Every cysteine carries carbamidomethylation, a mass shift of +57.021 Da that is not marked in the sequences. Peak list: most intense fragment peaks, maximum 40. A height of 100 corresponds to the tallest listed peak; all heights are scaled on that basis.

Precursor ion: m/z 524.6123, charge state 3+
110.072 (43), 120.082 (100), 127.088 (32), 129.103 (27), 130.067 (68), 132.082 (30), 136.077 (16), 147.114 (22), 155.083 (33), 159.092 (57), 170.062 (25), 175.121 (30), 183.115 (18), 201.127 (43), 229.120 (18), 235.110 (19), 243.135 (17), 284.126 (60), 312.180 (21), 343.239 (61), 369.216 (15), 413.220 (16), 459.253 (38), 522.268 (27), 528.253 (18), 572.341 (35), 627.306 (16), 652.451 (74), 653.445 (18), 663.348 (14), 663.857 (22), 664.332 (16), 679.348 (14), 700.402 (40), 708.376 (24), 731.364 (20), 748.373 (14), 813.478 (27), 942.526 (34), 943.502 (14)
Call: LDQCLELQLFHR
How sure: very high, 99%
Modified residues: only the fixed ones; Molecular formula: C69H110N20O20S; Precursor mass error: +14.3 ppm; Explained intensity: 36%; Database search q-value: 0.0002; Protein match: Spectrin alpha chain, non-erythrocytic 1 (SPTAN1, Q13813); Species: Homo sapiens; Neutral mass: 1570.815 Da; Peptide ends: one end was not made by the enzyme; Stretches of unproven order: L1-D2, Q3-L5
Identified fragments: {"110.072": "imm H", "120.082": "imm F", "175.121": "y1", "201.127": "a2", "229.120": "b2", "312.180": "y2", "459.253": "y3", "572.341": "y4", "663.348": "y10-H2O++", "700.402": "y5", "813.478": "y6", "942.526": "y7"}

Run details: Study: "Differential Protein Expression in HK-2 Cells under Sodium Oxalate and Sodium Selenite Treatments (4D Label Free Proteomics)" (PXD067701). Source species: Homo sapiens. Experimental condition: strain: HK-2; material: cells. Digestion was done with trypsin. Spectra were acquired by HCD fragmentation; the instrument was Q Exactive.